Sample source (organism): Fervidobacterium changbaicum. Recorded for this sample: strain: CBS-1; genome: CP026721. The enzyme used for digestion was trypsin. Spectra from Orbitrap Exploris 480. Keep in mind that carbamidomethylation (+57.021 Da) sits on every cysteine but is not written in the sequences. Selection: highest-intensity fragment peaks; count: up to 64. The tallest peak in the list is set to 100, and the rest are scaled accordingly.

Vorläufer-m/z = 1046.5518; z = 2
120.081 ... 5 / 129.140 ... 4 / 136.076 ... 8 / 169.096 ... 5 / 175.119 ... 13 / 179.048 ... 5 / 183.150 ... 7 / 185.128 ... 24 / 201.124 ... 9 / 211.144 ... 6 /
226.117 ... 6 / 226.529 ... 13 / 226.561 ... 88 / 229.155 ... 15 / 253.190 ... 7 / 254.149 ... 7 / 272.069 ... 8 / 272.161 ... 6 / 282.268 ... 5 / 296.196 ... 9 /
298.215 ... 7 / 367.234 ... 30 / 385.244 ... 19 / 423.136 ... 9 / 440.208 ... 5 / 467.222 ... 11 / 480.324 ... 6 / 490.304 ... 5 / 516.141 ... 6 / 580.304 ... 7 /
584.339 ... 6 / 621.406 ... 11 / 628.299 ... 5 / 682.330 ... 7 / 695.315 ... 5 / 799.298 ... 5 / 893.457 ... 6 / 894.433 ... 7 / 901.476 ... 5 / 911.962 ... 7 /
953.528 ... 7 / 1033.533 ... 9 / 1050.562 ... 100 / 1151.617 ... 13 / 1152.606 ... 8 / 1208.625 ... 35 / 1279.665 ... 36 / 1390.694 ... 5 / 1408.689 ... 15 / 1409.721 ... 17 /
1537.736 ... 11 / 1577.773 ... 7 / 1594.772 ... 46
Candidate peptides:
#1 IALSIGEEAGTPPLYIYER: 50%
#2 IAISIGEEAGTPPLYIYER: 50%
Leucine and isoleucine cannot be told apart here.
Measured neutral mass: 2091.089 Da
Fragment matches, taking the likeliest candidate:
136.076,Y immonium
175.119,y1
183.150,internal PL-CO
185.128,b2
201.124,internal LS
211.144,internal PL
254.149,internal ALS-H2O
272.161,internal ALS
298.215,b3
367.234,b4-H2O
385.244,b4
467.222,y3
480.324,b5-H2O
580.304,y4
584.339,internal PPLYI
1033.533,y8-NH3
1050.562,y8
1151.617,y9
1208.625,y10
1279.665,y11
1390.694,y12-H2O
1408.689,y12
1537.736,y13
1594.772,y14